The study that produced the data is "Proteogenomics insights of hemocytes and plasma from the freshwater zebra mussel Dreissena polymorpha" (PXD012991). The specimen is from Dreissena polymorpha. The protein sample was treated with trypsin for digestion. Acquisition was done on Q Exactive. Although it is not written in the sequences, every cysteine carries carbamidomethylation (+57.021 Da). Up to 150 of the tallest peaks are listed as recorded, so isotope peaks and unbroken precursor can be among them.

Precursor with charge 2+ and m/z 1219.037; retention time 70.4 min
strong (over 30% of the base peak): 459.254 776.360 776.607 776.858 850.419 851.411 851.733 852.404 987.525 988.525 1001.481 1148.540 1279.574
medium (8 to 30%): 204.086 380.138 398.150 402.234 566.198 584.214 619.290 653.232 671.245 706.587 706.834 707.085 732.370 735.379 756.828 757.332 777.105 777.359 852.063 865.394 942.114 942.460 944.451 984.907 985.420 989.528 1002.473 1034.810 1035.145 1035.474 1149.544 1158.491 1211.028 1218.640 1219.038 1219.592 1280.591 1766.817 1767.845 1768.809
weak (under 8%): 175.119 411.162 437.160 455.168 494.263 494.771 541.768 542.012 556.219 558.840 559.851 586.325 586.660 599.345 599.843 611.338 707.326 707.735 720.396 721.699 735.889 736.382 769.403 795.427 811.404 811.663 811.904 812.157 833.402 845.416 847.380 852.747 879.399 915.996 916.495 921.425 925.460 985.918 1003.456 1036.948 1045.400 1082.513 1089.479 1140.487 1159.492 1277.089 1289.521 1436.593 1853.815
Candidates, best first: {"EMHGESPYNIMFGPDICGPGTK": "very strong, 99%"}
Modified residues: only the fixed ones; Chemical formula: C105H157N27O34S3; Calculated mass: 2436.0548 Da; Matched intensity: 27%; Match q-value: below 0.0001; Protein match: Calreticulin (DPMN_030533, A0A9D4RI67); Species: Dreissena polymorpha; Order not fixed by the main ion series: E1-H3, P7-N9, P14-D15, P19-K22
Assigned peaks:
402.234  y4
459.254  y5
619.290  y6
732.370  y7
944.451  y9
1001.481  y10
1148.540  y11
1279.574  y12
1766.817  y16
398.150  b3
455.168  b4
584.214  b5
671.245  b6
1045.400  b9
1158.491  b10
1289.521  b11
1436.593  b12
380.138  b3-H2O
437.160  b4-H2O
566.198  b5-H2O
653.232  b6-H2O
1140.487  b10-H2O
556.219  a5
1219.038  prec++
411.162  internal HGES
1149.544  y11 isotope
1159.492  b10 isotope